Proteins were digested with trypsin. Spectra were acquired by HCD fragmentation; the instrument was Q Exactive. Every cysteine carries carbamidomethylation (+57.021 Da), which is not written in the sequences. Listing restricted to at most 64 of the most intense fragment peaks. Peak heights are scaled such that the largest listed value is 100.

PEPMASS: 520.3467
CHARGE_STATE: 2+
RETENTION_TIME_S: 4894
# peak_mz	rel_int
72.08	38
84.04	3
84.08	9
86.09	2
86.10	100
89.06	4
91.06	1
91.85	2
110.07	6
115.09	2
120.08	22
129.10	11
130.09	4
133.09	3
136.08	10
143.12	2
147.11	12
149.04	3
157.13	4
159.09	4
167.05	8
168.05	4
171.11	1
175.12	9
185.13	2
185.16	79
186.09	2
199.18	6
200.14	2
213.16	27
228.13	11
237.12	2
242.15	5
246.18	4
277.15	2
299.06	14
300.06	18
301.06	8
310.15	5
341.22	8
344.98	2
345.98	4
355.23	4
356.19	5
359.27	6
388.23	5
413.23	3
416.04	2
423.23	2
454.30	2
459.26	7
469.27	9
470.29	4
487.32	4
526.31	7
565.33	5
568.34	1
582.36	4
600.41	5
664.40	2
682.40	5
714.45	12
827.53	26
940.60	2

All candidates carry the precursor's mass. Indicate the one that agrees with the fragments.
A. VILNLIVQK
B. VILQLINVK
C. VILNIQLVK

Candidate C. b and y ions matched to peaks: 6 for A, 6 for B and 8 for C.

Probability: 99%
Fragment assignments:
147.11,y1
246.18,y2
359.27,y3
487.32,y4
600.41,y5
714.45,y6
827.53,y7
213.16,b2
129.10,y1-H2O
130.09,y1-NH3
664.40,b6-NH3
185.16,a2
200.14,int LN-CO
228.13,int LN
242.15,int IQ
341.22,int ILN
355.23,int IQL
356.19,int NIQ
454.30,int ILNI
72.08,imm. V
84.04,imm. Q-NH3
84.08,imm. K-NH3
86.10,imm. L/I